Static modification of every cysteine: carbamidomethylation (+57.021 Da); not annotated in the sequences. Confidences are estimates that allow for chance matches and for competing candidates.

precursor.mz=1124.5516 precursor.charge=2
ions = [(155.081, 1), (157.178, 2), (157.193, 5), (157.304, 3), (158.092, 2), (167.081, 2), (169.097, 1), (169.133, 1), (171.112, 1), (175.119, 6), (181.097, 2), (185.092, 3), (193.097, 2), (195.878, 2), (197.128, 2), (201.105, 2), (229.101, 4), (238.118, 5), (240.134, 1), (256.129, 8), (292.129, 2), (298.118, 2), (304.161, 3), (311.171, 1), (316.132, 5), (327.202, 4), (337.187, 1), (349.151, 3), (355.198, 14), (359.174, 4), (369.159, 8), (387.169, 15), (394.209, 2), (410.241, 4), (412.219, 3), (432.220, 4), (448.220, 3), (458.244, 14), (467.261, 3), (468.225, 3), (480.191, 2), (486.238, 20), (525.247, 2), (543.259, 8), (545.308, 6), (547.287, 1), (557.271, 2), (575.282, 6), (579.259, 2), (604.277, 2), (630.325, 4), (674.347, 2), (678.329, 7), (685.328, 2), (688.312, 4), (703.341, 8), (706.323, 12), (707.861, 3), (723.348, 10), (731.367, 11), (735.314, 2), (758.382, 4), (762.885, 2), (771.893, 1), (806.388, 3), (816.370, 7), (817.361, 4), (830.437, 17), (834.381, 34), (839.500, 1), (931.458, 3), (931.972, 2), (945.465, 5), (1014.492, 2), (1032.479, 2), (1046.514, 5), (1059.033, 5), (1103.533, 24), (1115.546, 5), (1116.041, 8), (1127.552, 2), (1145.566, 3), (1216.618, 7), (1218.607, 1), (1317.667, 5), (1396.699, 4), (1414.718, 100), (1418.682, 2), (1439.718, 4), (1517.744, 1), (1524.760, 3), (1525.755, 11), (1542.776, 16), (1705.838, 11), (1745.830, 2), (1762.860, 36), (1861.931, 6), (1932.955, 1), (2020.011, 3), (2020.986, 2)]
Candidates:
- MPSAVGYQPTLGTDVGELQER	almost certain, 99%
Modifications: none; Formula: C96H154N26O34S; Mass error: +2.0 ppm; Intensity explained: 85%; Bonds covered: 20 of 20; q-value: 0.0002; Order not fixed by the main ion series: none
Interpreted peaks: y1 175.12 | y2 304.16 | y3 432.22 | y4 545.31 | y5 674.35 | y6 731.37 | y7 830.44 | y8 945.47 | y9 1046.51 | y10 1103.53 | y11 1216.62 | y12 1317.67 | y13 1414.72 | y13^2+ 707.86 | y14 1542.78 | y14^2+ 771.89 | y15 1705.84 | y16 1762.86 | y17 1861.93 | y18 1932.96 | y19 2020.01 | y20^2+ 1059.03 | b2 229.10 | b3 316.13 | b4 387.17 | b5 486.24 | b6 543.26 | b7 706.32 | b8 834.38 | b10 1032.48 | b11 1145.57 | b15 1517.74 | y1-NH3 158.09 | y13-H2O 1396.70 | y14-H2O 1524.76 | y14-NH3 1525.76 | y14-H2O^2+ 762.89 | y16-NH3 1745.83 | b3-H2O 298.12 | b4-H2O 369.16 | b5-H2O 468.23 | b6-H2O 525.25 | b7-H2O 688.31 | b8-H2O 816.37 | b8-NH3 817.36 | b11-H2O 1127.55 | a2 201.11 | a4 359.17 | a5 458.24 | a7 678.33 | a8 806.39 | precursor-H2O^2+ 1115.55 | precursor-NH3^2+ 1116.04 | int(PS-H2O) 167.08 | int(AV) 171.11 | int(PS) 185.09 | int(PSA-H2O) 238.12 | int(PSA) 256.13 | int(YQ) 292.13 | int(GYQ) 349.15 | int(PSAV) 355.20 | int(PSAVG) 412.22 | int(VGYQ) 448.22 | int(PSAVGY) 575.28

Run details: Recorded for this sample: organism: Synechococcus; treatment: cyanophage infection. Proteins were digested with trypsin. These are HCD spectra acquired on Q Exactive.